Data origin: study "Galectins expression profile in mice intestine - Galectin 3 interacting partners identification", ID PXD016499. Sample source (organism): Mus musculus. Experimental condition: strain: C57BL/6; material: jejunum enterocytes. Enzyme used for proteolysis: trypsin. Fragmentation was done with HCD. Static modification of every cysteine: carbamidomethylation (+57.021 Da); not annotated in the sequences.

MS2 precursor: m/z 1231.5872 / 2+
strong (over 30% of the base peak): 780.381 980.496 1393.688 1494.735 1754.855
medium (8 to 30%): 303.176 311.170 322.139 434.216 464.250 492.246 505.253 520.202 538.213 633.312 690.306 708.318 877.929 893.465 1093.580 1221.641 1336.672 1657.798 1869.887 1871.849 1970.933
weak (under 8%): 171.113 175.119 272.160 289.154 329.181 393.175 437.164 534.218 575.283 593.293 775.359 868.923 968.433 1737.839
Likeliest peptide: AVTGYTDPYTGDQISLFQAMQR (99%)
Modified residues: none
Chemical formula: C108H164N28O36S
Theoretical neutral mass: 2461.1584 Da
Bond coverage: 20 of 21
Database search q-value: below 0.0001
Source protein: Epiplakin (Eppk1, Q8R0W0)
Taxon: Mus musculus
Neutral mass: 2461.160 Da
Order not shown by the fragments: A1-V2
Peaks accounted for:
m/z 1754.855: y15
m/z 980.496: y8
m/z 1393.688: y12
m/z 1494.735: y13
m/z 780.381: y6
m/z 1869.887: y16
m/z 633.312: y5
m/z 1221.641: y10
m/z 1970.933: y17
m/z 877.929: y15^2
m/z 505.253: y4
m/z 1093.580: y9
m/z 893.465: y7
m/z 464.250: a5
m/z 708.318: b7
m/z 434.216: y3
m/z 322.139: int. TGY
m/z 1657.798: y14
m/z 492.246: b5
m/z 1336.672: y11
m/z 303.176: y2
m/z 311.170: b4-H2O
m/z 690.306: b7-H2O
m/z 175.119: y1
m/z 329.181: b4
m/z 534.218: int. PYTGD
m/z 593.293: b6
m/z 171.113: b2
m/z 968.433: b9
m/z 272.160: b3
m/z 1737.839: y15-NH3
m/z 575.283: b6-H2O
m/z 868.923: y15-H2O^2
m/z 437.164: int. GYTD